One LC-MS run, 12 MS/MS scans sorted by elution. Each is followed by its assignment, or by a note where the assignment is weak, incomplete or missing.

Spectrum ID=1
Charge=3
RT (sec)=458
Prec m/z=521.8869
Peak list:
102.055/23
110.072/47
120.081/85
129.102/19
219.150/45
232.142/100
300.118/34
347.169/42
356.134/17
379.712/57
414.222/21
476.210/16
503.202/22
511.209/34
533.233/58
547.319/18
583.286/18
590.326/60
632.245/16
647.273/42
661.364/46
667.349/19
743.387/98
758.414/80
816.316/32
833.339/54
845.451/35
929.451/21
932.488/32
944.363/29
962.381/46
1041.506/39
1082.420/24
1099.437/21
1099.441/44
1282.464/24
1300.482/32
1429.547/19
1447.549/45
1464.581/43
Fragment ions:
232.142	y(2)+
120.081	immonium F
533.233	y(5)+
833.339	y(8)+
110.072	immonium H
962.381	y(9)+
1447.549	y(12)-NH3+
219.150	a(2)+
1099.441	y(10)+
1464.581	y(12)+
347.169	y(3)+
647.273	y(6)+
816.316	y(8)-NH3+
1300.482	y(11)-NH3+
944.363	y(9)-H2O+
1082.420	y(10)-NH3+
102.055	immonium E
503.202	internal FW(+31.99)H
356.134	internal W(+31.99)H
476.210	y(4)+
632.245	internal FW(+31.99)HE
Candidates, best first:
1. VFW(+31.99)HEGENGEDGR [fairly confident]
Theoretical neutral mass: 1562.6386 Da | Matched intensity: 55% | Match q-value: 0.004

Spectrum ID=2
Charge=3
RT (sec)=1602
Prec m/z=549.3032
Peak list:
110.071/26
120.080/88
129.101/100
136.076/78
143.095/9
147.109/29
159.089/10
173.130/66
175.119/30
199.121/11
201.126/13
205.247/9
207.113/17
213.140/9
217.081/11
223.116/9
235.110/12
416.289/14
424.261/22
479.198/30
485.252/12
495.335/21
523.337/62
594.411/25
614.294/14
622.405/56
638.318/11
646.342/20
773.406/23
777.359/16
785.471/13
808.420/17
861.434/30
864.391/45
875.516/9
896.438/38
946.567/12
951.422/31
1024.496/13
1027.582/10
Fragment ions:
136.076	immonium Y
523.337	b(5)+
622.405	b(6)+
861.434	y(8)+
594.411	a(6)+
646.342	y(6)+
416.289	y(4)+
1024.496	y(9)+
785.471	b(7)+
Candidates, best first:
1. RGPLVVYSQDN(+0.98)GLVK [fairly confident]
Theoretical neutral mass: 1644.8835 Da | Matched intensity: 29% | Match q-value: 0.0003

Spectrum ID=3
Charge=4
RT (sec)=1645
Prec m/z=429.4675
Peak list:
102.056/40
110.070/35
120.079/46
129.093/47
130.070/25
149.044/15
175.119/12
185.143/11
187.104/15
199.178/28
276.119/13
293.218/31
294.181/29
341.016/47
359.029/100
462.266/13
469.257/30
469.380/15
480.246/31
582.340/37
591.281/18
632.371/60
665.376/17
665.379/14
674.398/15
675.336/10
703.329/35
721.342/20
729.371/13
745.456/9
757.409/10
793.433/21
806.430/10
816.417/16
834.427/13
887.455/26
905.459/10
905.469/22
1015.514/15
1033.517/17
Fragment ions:
120.079	immonium F
102.056	a(1)+
703.329	b(6)-H2O+
110.070	immonium H
480.246	y(4)+
294.181	y(2)+
887.455	b(8)-H2O+
721.342	b(6)+
591.281	y(5)-H2O+
1033.517	b(9)+
816.417	b(7)-H2O+
1015.514	b(9)-H2O+
834.427	b(7)+
806.430	a(7)+
905.459	b(8)+
Candidates, best first:
1. EFHLGHLAQAEGEFK at M+2 [fairly confident]
Theoretical neutral mass: 1711.8318 Da | Matched intensity: 37% | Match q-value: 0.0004

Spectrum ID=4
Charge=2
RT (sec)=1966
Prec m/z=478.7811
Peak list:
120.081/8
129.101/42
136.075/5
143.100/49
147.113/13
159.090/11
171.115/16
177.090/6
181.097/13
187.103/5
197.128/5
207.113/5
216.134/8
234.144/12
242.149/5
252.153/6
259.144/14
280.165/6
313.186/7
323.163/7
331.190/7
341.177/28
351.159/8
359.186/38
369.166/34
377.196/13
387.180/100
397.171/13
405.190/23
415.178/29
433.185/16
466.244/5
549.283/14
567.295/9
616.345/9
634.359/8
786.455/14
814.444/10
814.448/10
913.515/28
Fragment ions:
129.101	y(1)-H2O+
171.115	b(2)+
786.455	y(7)+
147.113	y(1)+
234.144	y(2)+
159.090	immonium W
616.345	y(5)+
216.134	y(2)-H2O+
242.149	b(3)+
Candidates, best first:
1. AVAVWT(-18.01)LSK [doubtful]

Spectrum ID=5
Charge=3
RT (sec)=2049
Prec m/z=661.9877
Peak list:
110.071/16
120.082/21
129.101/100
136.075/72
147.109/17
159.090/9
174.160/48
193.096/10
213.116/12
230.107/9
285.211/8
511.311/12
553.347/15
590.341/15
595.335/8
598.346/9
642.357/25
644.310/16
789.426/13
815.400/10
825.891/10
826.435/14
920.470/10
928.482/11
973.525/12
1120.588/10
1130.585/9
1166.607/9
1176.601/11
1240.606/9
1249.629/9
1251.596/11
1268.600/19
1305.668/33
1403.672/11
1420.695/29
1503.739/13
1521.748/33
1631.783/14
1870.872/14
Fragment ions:
129.101	y(1)-H2O+
136.075	immonium Y
1521.748	y(14)+
1305.668	y(12)+
1420.695	y(13)+
120.082	immonium F
110.071	immonium H
1870.872	y(17)+
1503.739	y(14)-H2O+
973.525	y(8)+
1403.672	y(13)-NH3+
825.891	y(15)++
1120.588	y(9)+
598.346	y(5)+
Candidates, best first:
1. LGYETN(+0.98)GGAFFLDRGHTK [fairly confident]
Theoretical neutral mass: 1982.9486 Da | Matched intensity: 52% | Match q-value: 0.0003

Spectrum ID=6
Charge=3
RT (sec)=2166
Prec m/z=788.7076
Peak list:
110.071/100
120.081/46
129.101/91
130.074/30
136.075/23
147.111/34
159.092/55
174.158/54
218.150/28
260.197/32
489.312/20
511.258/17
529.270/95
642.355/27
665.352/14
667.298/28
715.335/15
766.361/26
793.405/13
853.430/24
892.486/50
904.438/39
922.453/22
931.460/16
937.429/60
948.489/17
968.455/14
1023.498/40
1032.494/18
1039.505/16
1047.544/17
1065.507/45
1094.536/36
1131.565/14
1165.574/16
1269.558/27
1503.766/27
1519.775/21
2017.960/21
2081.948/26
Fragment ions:
110.071	immonium H
129.101	y(1)-H2O+
937.429	b(8)+
120.081	immonium F
1023.498	y(8)+
904.438	y(7)-H2O+
1094.536	y(9)+
147.111	y(1)+
260.197	y(2)+
667.298	b(5)+
766.361	b(6)+
136.075	immonium Y
922.453	y(7)+
1165.574	y(10)+
665.352	y(5)+
793.405	y(6)+
Candidates, best first:
1. HHQTYVNGFNAATEQFEELK at M+1 [confident]
Theoretical neutral mass: 2362.0978 Da | Matched intensity: 47% | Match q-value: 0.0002

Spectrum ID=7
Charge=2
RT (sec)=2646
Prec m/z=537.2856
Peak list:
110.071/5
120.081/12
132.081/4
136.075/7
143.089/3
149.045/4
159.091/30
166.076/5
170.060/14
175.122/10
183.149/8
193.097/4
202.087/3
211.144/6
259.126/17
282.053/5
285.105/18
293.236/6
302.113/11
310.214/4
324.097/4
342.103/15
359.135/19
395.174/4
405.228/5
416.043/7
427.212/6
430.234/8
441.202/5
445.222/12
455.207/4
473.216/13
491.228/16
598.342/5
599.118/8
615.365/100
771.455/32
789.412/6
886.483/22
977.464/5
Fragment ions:
615.365	y(5)+
771.455	y(7)+
159.091	immonium W
886.483	y(8)+
359.135	b(3)+
302.113	b(2)+
175.122	y(1)+
183.149	internal PI-CO
211.144	internal PI
405.228	y(3)+
598.342	y(5)-NH3+
310.214	internal VPI
Candidates, best first:
1. WDGVPIVMR at M+1 [confident]
Theoretical neutral mass: 1071.5535 Da | Matched intensity: 54% | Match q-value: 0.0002

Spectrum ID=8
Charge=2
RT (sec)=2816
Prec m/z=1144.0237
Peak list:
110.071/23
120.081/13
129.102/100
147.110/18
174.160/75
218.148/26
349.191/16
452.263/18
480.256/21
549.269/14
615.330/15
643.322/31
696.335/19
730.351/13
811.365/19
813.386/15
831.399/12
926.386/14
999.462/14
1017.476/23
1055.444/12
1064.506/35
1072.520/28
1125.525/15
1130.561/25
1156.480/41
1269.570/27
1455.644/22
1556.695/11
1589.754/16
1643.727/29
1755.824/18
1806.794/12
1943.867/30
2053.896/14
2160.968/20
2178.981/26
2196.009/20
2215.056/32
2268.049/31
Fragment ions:
129.102	y(1)-H2O+
1156.480	y(10)+
643.322	b(5)+
1943.867	y(16)+
1643.727	y(14)+
1269.570	y(11)+
218.148	y(2)+
1130.561	b(9)+
110.071	immonium H
1017.476	b(8)+
1455.644	y(12)+
480.256	b(4)+
811.365	y(7)+
696.335	y(6)+
147.110	y(1)+
452.263	a(4)+
349.191	y(3)+
813.386	b(7)-H2O+
999.462	b(8)-H2O+
2053.896	y(17)-H2O+
549.269	y(5)+
926.386	y(8)+
120.081	immonium F
730.351	b(6)+
831.399	b(7)+
1055.444	y(9)+
1806.794	y(15)+
1556.695	y(13)+
Candidates, best first:
1. LTQHYSTWITEDDFAEMAK at M+1 [confident]
Theoretical neutral mass: 2285.0310 Da | Matched intensity: 66% | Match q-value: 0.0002

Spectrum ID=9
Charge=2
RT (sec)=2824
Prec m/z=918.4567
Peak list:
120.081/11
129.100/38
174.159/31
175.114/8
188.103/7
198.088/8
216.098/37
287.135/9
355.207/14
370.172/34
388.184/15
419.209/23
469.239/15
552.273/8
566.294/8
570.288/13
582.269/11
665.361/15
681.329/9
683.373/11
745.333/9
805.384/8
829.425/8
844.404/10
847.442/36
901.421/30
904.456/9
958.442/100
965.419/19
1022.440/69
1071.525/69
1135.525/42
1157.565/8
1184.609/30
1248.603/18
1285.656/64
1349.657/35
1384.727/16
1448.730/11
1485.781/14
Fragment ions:
958.442	y(8)-CH4SO+
1022.440	y(8)+
1071.525	y(9)-CH4SO+
1285.656	y(11)-CH4SO+
1135.525	y(9)+
216.098	b(2)+
1349.657	y(11)+
370.172	b(4)-H2O+
901.421	y(7)-CH4SO+
1184.609	y(10)-CH4SO+
419.209	y(3)+
965.419	y(7)+
1248.603	y(10)+
1384.727	y(12)-CH4SO+
388.184	b(4)+
469.239	b(5)-H2O+
355.207	y(3)-CH4SO+
1485.781	y(13)-CH4SO+
570.288	b(6)-H2O+
683.373	b(7)-H2O+
1448.730	y(12)+
582.269	y(4)+
844.404	y(6)-CH4SO+
745.333	y(5)+
287.135	b(3)+
198.088	b(2)-H2O+
188.103	a(2)+
Candidates, best first:
1. NTATVTLLGGYYYPM(+15.99)R [leaning]
2. NTATVTLLGGYYYP(+15.99)MR [doubtful]
Positional isomers that this scan does not fully resolve.

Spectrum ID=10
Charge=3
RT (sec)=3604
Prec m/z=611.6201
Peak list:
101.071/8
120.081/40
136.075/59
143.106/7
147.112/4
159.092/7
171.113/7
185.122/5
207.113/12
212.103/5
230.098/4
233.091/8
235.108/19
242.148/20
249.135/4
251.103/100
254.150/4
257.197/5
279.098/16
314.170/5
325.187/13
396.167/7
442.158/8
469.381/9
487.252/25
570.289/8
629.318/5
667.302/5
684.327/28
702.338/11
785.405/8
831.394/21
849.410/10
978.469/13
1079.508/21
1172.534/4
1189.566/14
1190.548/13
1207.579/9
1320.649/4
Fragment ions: none made
Candidates, best first: no peptide assigned

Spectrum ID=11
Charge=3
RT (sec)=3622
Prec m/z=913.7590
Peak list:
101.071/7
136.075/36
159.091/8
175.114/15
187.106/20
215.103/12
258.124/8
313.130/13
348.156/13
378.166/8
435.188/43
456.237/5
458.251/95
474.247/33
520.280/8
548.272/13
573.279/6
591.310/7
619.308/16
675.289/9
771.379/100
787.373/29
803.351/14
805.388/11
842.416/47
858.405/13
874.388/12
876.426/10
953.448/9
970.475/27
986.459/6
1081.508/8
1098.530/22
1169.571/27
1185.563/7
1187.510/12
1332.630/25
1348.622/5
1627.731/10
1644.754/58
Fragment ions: none made
Candidates, best first: no reliable match

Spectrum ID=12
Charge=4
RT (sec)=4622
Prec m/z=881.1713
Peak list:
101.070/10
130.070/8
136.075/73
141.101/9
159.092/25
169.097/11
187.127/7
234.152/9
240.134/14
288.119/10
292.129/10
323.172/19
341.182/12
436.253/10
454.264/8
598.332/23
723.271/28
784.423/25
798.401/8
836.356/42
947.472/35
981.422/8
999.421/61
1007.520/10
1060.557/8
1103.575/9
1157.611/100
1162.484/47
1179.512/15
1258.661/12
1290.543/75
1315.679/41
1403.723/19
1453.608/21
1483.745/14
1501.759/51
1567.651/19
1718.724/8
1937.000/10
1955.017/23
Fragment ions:
1157.611	y(10)+
1290.543	b(9)+
136.075	immonium Y
999.421	b(7)+
1501.759	y(13)+
1162.484	b(8)+
836.356	b(6)+
1315.679	y(12)+
947.472	y(8)+
723.271	b(5)+
159.092	immonium W
598.332	y(6)+
1955.017	y(18)+
1453.608	b(10)+
1567.651	b(11)+
240.134	internal PAA
1483.745	y(13)-H2O+
341.182	internal PAAT
1258.661	y(11)+
169.097	internal PA
1937.000	y(18)-H2O+
101.070	immonium Q
292.129	internal YQ
141.101	internal PA-CO
1060.557	y(9)+
1718.724	b(13)-NH3+
454.264	internal PAATI
Candidates, best first:
1. (+26.02)-EEDWHLYYQYNPAATIWGTPLYWGHAVSK [leaning]

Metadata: The enzyme used for digestion was trypsin.